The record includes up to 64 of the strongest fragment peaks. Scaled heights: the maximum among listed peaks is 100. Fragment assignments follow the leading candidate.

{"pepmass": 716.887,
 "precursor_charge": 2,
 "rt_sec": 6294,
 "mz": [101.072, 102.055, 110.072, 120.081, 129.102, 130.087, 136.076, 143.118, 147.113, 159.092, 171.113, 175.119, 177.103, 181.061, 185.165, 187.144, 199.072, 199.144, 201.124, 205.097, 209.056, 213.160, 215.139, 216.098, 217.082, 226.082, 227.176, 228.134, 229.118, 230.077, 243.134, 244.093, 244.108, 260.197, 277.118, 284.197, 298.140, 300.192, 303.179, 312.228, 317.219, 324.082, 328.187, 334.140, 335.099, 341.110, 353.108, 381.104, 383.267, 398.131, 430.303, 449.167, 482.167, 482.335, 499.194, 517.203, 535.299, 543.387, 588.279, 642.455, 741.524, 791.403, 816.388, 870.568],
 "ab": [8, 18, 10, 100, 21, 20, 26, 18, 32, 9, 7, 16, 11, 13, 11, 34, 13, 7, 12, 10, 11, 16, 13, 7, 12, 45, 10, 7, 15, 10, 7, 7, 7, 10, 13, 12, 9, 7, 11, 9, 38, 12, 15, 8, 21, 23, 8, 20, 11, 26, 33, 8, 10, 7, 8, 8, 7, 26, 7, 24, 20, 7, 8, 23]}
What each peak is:
m/z 147.11: y1 +K
m/z 260.20: y2 +I
m/z 317.22: y3 +G
m/z 430.30: y4 +L
m/z 543.39: y5 +L
m/z 642.46: y6 +V
m/z 741.52: y7 +V
m/z 870.57: y8 +E
m/z 244.09: b2 +EN
m/z 129.10: y1-H2O
m/z 130.09: y1-NH3
m/z 300.19: y3-NH3
m/z 226.08: b2-H2O
m/z 341.11: b3-H2O
m/z 398.13: b4-H2O
m/z 102.06: a1
m/z 216.10: a2
m/z 143.12: internal-LG-CO
m/z 171.11: internal-LG
m/z 177.10: internal-GF-CO
m/z 185.17: internal-VL-CO
m/z 199.14: internal-VV
m/z 201.12: internal-EV-CO
m/z 205.10: internal-GF
m/z 213.16: internal-VL
m/z 227.18: internal-LL
m/z 229.12: internal-EV
m/z 230.08: internal-ND
m/z 277.12: internal-FE
m/z 284.20: internal-LLG
m/z 312.23: internal-VVL
m/z 328.19: internal-EVV
m/z 334.14: internal-GFE
m/z 383.27: internal-VLLG
m/z 449.17: internal-DGFE
m/z 120.08: imm(F)
Hits:
* ENDGFEVVLLGIK [99%]
Modified residues: none | Chemical formula: C65H105N15O21 | Monoisotopic mass: 1431.7609 Da | Cleavages seen: 9 of 12 | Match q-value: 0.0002

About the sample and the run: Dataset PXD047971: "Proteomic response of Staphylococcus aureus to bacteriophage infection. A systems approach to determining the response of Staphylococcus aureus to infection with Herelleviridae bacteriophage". organism=Staphylococcus aureus. Recorded for this sample: strain: SA191REV (sequence type 239); material: cells; medium: LB. The protease used was trypsin. Instrument of acquisition: Q Exactive HF.